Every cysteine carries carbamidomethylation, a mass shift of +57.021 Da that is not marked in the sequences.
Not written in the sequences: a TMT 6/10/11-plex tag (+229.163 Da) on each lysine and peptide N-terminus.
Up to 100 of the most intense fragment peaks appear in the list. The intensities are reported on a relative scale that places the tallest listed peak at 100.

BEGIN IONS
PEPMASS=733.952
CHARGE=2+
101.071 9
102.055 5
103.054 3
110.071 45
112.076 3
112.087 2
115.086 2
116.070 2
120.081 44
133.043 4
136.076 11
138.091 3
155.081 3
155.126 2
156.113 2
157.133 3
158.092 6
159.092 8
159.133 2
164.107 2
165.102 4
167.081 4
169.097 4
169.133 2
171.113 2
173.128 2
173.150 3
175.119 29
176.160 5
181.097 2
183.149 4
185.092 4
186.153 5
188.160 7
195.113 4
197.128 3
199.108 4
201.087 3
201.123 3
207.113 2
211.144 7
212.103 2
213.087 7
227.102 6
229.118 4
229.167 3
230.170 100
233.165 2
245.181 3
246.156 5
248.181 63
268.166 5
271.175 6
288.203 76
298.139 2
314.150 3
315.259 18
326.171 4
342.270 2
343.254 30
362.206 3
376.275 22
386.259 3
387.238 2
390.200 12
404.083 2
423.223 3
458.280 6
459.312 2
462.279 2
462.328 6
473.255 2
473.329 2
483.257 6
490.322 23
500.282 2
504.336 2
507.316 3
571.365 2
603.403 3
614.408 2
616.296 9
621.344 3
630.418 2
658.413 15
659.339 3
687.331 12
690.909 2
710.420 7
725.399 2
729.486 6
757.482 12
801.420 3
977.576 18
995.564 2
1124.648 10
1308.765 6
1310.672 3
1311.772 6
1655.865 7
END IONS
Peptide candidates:
  LFPAVPLPDIR (firm)
Theoretical neutral mass: 1465.8860 Da
Share of listed intensity explained: 51%
Bond coverage: 7 of 10
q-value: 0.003
From protein: Meiosis regulator and mRNA stability factor 1 (MARF1, Q9Y4F3)
Protein positions: 74-84
Species: Homo sapiens
Measured neutral mass: 1465.889 Da
Order not fixed by the main ion series: P3-A4, P6-L7, P8-D9
Annotated peaks:
tag ion: 230.170
y2: 288.203
imm F: 120.081
b1: 343.254
y1: 175.119
b2: 490.322
y9: 977.576
a1: 315.259
b4: 658.413
b5: 757.482
y10: 1124.648
y6: 710.420
y1-NH3: 158.092
a5: 729.486
y2-NH3: 271.175
a2: 462.328
y4-NH3: 483.257
internal-PAV: 268.166
internal-LPD: 326.171
internal-PLPD: 423.223
imm R-NH3: 112.087
y4: 500.282
a4: 630.418

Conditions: Organism(s): Homo sapiens. Sample details: material: esophageal biopsy; multiplexed: Barrett's esophagus, paired adjacent normal and non-Barrett's control biopsies. Proteins were digested with trypsin. Which instrument? Q Exactive HF-X. The software merged each recognised isotope cluster into one peak at charge 1.